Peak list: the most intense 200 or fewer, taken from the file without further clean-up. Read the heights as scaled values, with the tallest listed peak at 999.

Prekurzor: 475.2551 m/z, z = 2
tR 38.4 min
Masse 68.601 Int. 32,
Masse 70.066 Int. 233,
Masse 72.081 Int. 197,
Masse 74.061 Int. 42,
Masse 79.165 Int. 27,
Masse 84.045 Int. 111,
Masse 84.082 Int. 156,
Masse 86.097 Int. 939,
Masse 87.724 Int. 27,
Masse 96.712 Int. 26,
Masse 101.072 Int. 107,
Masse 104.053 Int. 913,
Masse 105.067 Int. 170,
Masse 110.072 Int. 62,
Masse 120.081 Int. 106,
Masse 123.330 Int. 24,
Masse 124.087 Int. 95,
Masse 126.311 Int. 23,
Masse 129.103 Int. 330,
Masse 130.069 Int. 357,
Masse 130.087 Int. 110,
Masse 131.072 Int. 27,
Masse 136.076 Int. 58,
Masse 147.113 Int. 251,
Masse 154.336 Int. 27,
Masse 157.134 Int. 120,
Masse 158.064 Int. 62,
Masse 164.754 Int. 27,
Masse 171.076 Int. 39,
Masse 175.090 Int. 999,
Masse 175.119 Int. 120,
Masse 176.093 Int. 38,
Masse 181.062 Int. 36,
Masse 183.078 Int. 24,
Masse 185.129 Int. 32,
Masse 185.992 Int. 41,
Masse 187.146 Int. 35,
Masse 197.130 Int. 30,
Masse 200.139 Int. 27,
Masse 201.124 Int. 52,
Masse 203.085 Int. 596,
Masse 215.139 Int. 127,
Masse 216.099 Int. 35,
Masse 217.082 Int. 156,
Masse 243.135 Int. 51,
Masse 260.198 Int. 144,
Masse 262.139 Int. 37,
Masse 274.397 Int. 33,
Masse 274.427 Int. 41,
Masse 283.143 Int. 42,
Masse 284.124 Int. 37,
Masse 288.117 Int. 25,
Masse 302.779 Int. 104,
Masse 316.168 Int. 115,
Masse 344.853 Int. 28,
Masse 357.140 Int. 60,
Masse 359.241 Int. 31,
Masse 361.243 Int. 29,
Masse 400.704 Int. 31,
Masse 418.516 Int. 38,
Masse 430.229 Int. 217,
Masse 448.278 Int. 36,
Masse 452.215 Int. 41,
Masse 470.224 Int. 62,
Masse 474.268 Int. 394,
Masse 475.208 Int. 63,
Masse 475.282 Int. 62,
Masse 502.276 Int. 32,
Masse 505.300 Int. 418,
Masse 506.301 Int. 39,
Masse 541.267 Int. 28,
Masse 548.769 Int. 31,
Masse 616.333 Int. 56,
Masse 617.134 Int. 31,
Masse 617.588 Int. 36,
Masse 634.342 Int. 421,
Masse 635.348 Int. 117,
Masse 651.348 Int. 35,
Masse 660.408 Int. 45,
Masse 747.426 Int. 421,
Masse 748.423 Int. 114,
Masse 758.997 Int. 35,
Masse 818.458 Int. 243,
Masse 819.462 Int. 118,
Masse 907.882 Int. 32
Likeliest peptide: MALEGSTIK
Est. probability: 99%
PTMs: none; Elemental formula: C40H72N10O14S; Precursor mass error: +0.7 ppm; Bond coverage: 8 of 8; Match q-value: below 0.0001; Protein's organism: Drosophila melanogaster
Marked peaks:
147.113	y1
260.198	y2
361.243	y3
448.278	y4
505.300	y5
634.342	y6
747.426	y7
818.458	y8
203.085	b2
316.168	b3
129.103	y1-H2O
130.087	y1-NH3
616.333	y6-H2O
175.090	a2
157.134	int AL-CO
185.129	int AL
187.146	int TI-CO
197.130	int TI-H2O
215.139	int TI
243.135	int LE
74.061	imm(T)
84.045	imm(E-H2O)
84.082	imm(K-NH3)
86.097	imm(L/I)
104.053	imm(M)
176.093	a2 isotope
506.301	y5 isotope
635.348	y6 isotope
748.423	y7 isotope
819.462	y8 isotope

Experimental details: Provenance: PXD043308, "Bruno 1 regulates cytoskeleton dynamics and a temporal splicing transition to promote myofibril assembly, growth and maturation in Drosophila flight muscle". Origin (species): Drosophila melanogaster. Conditions of this sample: material: flight muscle. The proteins underwent trypsin digestion. Setup: Q Exactive HF, HCD.